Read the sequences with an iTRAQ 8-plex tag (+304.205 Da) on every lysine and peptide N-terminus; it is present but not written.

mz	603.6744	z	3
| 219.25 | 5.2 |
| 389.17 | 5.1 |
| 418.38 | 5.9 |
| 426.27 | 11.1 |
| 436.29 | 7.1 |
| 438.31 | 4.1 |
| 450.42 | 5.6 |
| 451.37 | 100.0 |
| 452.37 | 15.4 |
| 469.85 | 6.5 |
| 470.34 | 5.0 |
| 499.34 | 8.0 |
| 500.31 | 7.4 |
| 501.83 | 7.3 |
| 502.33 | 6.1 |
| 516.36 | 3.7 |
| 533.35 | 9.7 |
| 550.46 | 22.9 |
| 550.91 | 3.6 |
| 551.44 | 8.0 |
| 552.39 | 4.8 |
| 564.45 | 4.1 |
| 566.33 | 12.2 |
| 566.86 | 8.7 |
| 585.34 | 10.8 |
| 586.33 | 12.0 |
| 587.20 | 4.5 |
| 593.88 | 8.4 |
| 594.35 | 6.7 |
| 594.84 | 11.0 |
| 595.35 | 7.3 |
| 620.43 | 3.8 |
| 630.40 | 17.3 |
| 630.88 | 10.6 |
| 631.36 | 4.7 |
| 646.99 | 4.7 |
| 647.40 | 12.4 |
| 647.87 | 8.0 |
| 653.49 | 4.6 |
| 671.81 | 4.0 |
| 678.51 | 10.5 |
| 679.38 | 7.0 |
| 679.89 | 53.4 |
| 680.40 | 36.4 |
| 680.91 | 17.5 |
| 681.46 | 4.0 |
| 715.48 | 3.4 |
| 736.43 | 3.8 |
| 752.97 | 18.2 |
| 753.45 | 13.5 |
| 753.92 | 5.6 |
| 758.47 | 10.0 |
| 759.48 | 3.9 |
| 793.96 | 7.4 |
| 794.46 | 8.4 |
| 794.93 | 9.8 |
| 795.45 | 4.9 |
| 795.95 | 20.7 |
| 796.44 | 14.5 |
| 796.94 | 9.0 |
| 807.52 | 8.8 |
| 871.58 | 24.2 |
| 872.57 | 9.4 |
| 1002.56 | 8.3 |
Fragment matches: 451.37 (y1), 550.46 (y2), 678.51 (y3), 807.52 (y4), 469.85 (y5 2+), 418.38 (b1), 533.35 (b2), 758.47 (b5), 871.58 (b6), 436.29 (b6 2+), 1002.56 (b7), 501.83 (b7 2+), 566.33 (b8 2+), 679.89 (b10 2+), 630.40 (b3 or b9 2+), 452.37 (y1 M+1), 759.48 (b5 M+1), 872.57 (b6 M+1)
First choice: LDPGAIMEQVK [99%]
Elemental formula: C66[13C]14H137N19[15N]2O23S
Theoretical neutral mass: 1808.0327 Da
Matched intensity: 46%

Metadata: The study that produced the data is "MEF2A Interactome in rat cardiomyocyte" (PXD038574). Organism(s): Rattus norvegicus. Conditions of this sample: strain: Sprague Dawley; material: primary neonatal cardiomyocytes; treatment: anti-Flag immunoprecipitation; medium: DMEM/F12 with 10% fetal bovine serum; mixed conditions: 3 Flag-MEF2A transfected and 3 non-transfected control IPs. For digestion, trypsin was used. How were the spectra acquired? On Orbitrap Fusion, using CID. Low-resolution MS/MS; allow 0.5 m/z on fragment masses.